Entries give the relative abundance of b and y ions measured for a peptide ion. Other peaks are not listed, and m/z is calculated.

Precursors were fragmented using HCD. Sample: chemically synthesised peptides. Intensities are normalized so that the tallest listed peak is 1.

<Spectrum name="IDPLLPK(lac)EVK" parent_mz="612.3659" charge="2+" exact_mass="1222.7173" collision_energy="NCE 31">
<mz_values>147.113 229.118 246.181 326.171 336.700 375.224 393.242 439.255 498.310 539.313 552.339 575.340 672.393 785.477 849.508 898.561 995.614 1110.641</mz_values>
<intensity_values>0.20 0.20 0.08 0.15 0.04 0.04 0.02 0.13 0.56 0.01 0.03 0.02 1.00 0.52 0.02 0.14 0.30 0.01</intensity_values>
<ion>"y1" "b2" "y2" "b3" "y5^2+" "y3" "y6^2+" "b4" "y8^2+" "b9^2+" "b5" "y4" "y5" "y6" "b7" "y7" "y8" "y9"</ion>
</Spectrum>

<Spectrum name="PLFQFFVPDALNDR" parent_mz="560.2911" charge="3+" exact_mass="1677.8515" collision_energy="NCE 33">
<mz_values>175.119 211.144 290.146 358.213 400.698 404.189 486.271 517.273 588.310 633.340 703.337 780.408 800.390 879.476 899.458</mz_values>
<intensity_values>0.27 0.15 0.03 0.12 0.39 0.12 0.36 0.12 0.64 0.45 0.47 0.17 1.00 0.04 0.03</intensity_values>
<ion>"y1" "b2" "y2" "b3" "y7^2+" "y3" "b4" "y4" "y5" "b5" "y6" "b6" "y7" "b7" "y8"</ion>
</Spectrum>

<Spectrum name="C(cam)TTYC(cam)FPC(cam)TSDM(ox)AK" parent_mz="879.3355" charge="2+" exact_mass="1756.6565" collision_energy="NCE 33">
<mz_values>147.113 365.185 567.244 668.292</mz_values>
<intensity_values>0.82 1.00 0.84 0.80</intensity_values>
<ion>"y1" "y3" "y5" "y6"</ion>
</Spectrum>

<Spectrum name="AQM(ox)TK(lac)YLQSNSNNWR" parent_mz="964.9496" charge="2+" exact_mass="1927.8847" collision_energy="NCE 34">
<mz_values>175.119 200.103 347.138 448.186 676.316 790.359 877.391 1005.450 1118.534 1281.597 1582.761</mz_values>
<intensity_values>0.68 0.24 0.26 0.18 0.19 0.18 0.49 0.59 0.87 1.00 0.28</intensity_values>
<ion>"y1" "b2" "b3" "b4" "y5" "y6" "y7" "y8" "y9" "y10" "y12"</ion>
</Spectrum>